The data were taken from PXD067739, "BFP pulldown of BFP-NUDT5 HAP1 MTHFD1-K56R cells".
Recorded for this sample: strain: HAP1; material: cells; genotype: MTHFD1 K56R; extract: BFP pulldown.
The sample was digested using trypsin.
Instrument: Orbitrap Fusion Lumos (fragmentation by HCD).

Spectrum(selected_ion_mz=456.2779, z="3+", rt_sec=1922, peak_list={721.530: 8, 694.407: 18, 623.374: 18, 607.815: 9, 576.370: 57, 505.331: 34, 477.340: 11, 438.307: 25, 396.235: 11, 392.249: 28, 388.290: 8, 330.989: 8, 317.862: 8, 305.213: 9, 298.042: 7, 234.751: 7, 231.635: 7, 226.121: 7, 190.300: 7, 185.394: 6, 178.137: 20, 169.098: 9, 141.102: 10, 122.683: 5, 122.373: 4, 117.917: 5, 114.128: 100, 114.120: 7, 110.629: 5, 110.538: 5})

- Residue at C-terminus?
  Aspartate, D.

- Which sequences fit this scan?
  #1 (+304.21)-SLAPAGK(+304.21)D [very strong]

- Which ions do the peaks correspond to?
  - internal PAG, 226.121
- b1, 392.249
- y5^2, 396.235
- a2, 477.340
- b2, 505.331
- b3, 576.370
- y3, 623.374
- y4, 694.407

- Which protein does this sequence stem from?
  Pyrroline-5-carboxylate reductase 1, mitochondrial (PYCR1, P32322), residues 312 to 319.